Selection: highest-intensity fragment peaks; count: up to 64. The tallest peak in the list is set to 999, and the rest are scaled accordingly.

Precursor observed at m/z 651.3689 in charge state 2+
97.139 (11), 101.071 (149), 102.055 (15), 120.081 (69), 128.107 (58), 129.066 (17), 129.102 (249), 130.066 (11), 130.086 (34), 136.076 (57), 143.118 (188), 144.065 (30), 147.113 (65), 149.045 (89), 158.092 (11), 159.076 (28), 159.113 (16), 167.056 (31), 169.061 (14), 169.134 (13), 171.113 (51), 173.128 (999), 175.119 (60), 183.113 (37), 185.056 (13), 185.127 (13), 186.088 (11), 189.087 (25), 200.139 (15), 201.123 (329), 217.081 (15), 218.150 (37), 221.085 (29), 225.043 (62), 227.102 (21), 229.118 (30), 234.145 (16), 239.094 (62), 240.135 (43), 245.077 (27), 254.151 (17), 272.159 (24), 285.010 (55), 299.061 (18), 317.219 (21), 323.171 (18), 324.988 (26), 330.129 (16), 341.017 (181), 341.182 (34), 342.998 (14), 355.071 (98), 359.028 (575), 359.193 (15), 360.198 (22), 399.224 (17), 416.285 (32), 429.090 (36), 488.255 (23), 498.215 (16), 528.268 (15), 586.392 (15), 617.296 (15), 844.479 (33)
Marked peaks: [(102.06, "E immonium"), (129.10, "y1-H2O"), (130.09, "y1-NH3"), (147.11, "y1"), (173.13, "a2"), (183.11, "b2-H2O"), (200.14, "y2-H2O"), (201.12, "b2"), (218.15, "y2"), (254.15, "b3-H2O"), (272.16, "b3"), (317.22, "y3"), (330.13, "int(EEA)"), (341.18, "b4-H2O"), (359.19, "b4"), (399.22, "int(EAVV)"), (416.29, "y4"), (586.39, "y6"), (844.48, "y8")]
Peptide call: TVASVEEAVVVAK, almost certain
Formula: C57H100N14O20; Precursor error: -0.4 ppm; Matched intensity: 46%; Protein: Carbamoyl phosphate synthase large chain (carB, A0A0B6AD44); Residues: 686-698; Species: Priestia megaterium

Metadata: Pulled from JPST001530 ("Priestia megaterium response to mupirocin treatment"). This sample is of Priestia megaterium NBRC 15308 = ATCC 14581 origin. Recorded for this sample: strain: NBRC 15308 (ATCC 14581). Proteins were cut into peptides with trypsin. MS used: Q Exactive.